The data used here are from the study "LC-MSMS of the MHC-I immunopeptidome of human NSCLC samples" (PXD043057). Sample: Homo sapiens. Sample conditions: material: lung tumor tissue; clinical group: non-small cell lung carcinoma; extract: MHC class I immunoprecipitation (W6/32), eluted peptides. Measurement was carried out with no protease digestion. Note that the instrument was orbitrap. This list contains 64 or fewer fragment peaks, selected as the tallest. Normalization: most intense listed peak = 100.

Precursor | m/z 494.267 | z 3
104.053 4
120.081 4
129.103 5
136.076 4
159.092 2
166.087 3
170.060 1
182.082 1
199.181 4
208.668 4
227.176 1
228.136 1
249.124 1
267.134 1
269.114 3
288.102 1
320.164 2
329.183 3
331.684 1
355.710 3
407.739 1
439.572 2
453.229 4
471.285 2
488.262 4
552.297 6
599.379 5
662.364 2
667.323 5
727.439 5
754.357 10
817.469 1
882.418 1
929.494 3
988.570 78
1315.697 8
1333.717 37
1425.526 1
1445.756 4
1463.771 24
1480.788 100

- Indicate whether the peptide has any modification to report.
  No modifications to list.

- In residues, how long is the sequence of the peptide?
  The peptide has 11 residues.

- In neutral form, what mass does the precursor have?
  Result 1479.779 Da; calc: (m/z − 1.00728) × 3.

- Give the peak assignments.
  166.087: y1 +F | 453.229: y3 +MR | 552.297: y4 +V | 667.323: y5 +D | 754.357: y6 +S | 882.418: y7 +Q | 471.285: b3 +WRK | 599.379: b4 +K | 727.439: b5 +Q | 407.739: b6 2+ +S | 929.494: b7 +D | 1315.697: b10 +VMR | 355.710: b5-NH3 2+ | 488.262: parent-H2O 3+ | 1480.788: parent | 104.053: imm(M) | 120.081: imm(F) | 159.092: imm(W)

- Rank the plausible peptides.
  1) WRKKQSDVMRF	99%

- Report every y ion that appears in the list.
  y1, y3, y4, y5, y6 and y7.